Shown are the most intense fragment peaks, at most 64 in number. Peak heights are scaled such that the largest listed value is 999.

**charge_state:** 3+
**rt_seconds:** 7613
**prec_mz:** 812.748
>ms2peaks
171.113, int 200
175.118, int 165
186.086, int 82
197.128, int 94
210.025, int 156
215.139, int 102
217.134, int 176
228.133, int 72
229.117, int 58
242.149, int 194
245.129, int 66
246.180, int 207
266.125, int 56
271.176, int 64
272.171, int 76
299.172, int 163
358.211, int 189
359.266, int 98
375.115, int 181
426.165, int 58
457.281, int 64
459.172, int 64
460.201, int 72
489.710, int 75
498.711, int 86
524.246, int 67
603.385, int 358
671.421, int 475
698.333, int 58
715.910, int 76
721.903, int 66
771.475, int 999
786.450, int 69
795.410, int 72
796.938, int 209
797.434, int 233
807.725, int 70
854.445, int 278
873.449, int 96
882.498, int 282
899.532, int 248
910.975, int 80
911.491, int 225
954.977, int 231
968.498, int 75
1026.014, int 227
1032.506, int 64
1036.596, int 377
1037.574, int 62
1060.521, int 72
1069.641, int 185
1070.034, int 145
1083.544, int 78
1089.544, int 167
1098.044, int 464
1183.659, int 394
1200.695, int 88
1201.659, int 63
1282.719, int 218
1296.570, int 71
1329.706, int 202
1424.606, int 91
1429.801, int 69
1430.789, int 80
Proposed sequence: AGLGSDDIDYFVFHQPAPFLVK
Estimated probability: 99%
Modifications: none
Matched intensity: 65%
Bond coverage: 16 of 21
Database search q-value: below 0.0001
Taxon: Pseudomonas aeruginosa
Observed mass: 2435.222 Da
Residues the ladder does not order: A1-L3, P16-A17, P18-F19, V21-K22
Assigned peaks:
| m/z | ion |
|---|---|
| 171.11 | int GL |
| 217.13 | int PF-CO |
| 228.13 | int GLG |
| 229.12 | int DI |
| 242.15 | b3 |
| 245.13 | int PF |
| 246.18 | y2 |
| 266.13 | int HQ |
| 271.18 | a4 |
| 299.17 | b4 |
| 358.21 | int PFL |
| 359.27 | y3 |
| 375.12 | int GSDD |
| 426.17 | int DYF |
| 457.28 | int PFLV |
| 459.17 | int DDID |
| 603.39 | y5 |
| 771.48 | y7 |
| 796.94 | y13++ |
| 797.43 | y13++ iso1 |
| 854.45 | y14++ |
| 882.50 | y8-NH3 |
| 899.53 | y8 |
| 910.98 | y15++ |
| 968.50 | y16++ |
| 1026.01 | y17++ |
| 1036.60 | y9 |
| 1060.52 | y18-H2O++ |
| 1089.54 | y19-NH3++ |
| 1098.04 | y19++ |
| 1183.66 | y10 |
| 1282.72 | y11 |
| 1429.80 | y12 |

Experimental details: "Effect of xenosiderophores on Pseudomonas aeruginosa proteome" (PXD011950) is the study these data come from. Sampled organism(s): Pseudomonas aeruginosa PAO1. Conditions of this sample: strain: PAO1; material: cell lysate; medium: iron-starvation medium. Cleavage enzyme: trypsin. The experiment used Q Exactive as its mass spectrometer.